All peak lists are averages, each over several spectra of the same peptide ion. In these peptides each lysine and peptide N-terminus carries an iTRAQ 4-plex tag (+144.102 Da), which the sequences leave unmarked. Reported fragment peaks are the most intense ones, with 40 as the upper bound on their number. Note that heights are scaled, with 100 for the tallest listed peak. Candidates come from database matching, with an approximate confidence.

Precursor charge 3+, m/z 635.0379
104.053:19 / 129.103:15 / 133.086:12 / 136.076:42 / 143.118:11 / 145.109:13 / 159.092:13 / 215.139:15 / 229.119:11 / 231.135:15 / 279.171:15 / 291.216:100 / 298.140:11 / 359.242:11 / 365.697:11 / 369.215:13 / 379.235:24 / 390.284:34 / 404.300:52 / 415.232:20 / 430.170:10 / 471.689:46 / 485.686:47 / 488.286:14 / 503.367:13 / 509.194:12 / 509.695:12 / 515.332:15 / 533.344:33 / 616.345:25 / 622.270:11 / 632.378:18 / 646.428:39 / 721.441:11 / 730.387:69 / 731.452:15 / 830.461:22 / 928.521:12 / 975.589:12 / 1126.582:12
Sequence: TIEQNVVDTLLELK [confident, 99%]
Molecular formula: C79[13C]6H147N19[15N]2O27
Monoisotopic mass: 1902.0917 Da
Share of listed intensity explained: 47%
Bonds covered: 9 of 13
Order taken from the database: T1-I2, D8-L10
Fragment ions: y1 = 291.22 | b5 = 730.39 | y2 = 404.30 | y4 = 646.43 | y3 = 533.34 | b4 = 616.35 | int(TL) = 215.14 | y3-18 = 515.33 | b3 = 488.29 | tag ion = 145.11 | y7 = 975.59 | b9-18 = 1126.58 | b7 = 928.52 | b2 = 359.24

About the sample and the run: Organism: Plasmodium falciparum. Ion dissociation was performed by HCD.